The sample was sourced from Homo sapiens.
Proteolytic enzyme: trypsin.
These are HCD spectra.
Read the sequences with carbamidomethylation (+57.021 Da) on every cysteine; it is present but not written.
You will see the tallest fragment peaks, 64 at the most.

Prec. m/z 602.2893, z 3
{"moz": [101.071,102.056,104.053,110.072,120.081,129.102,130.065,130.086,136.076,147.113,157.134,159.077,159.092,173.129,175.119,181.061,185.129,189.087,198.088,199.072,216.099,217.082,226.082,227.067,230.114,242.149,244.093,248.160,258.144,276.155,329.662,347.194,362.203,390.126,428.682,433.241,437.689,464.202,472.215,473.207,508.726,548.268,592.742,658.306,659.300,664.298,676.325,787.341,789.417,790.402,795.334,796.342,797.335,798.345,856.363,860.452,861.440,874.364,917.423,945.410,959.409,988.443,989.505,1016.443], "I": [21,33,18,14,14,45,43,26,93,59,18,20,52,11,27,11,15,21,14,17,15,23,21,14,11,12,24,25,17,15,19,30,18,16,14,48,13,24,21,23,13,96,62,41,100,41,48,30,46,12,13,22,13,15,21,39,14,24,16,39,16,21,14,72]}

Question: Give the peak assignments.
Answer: {"147.113": "y1", "248.160": "y2", "362.203": "y3", "433.241": "y4", "548.268": "y5", "676.325": "y6", "789.417": "y7", "860.452": "y8", "472.215": "b4", "787.341": "b6", "874.364": "b7", "437.689": "b7 2+", "945.410": "b8", "473.207": "b8 2+", "1016.443": "b9", "508.726": "b9 2+", "129.102": "y1-H2O", "130.086": "y1-NH3", "659.300": "y6-NH3", "329.662": "y6-H2O 2+", "856.363": "b7-H2O", "428.682": "b7-H2O 2+", "464.202": "b8-H2O 2+", "988.443": "a9", "157.134": "internal-AL-CO", "159.077": "internal-SA", "185.129": "internal-AL", "189.087": "internal-ES-CO", "198.088": "internal-NT-H2O", "199.072": "internal-ES-H2O", "216.099": "internal-NT", "217.082": "internal-ES", "230.114": "internal-SAA", "242.149": "internal-LQ", "244.093": "internal-QN(+0.98)", "101.071": "imm Q", "102.056": "imm E", "159.092": "imm W"}

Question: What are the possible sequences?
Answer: {"GREEWESAALQN(+0.98)ANTK": 0.99}

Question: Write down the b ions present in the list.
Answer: b4, b6, b7, b8 and b9.

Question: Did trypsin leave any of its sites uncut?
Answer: 1, located after R2.

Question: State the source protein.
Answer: E3 ubiquitin-protein ligase UBR4 (UBR4, Q5T4S7), residues 4900 to 4915.

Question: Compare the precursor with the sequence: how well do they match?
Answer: The expected m/z is 602.2869, making the error +4.0 ppm.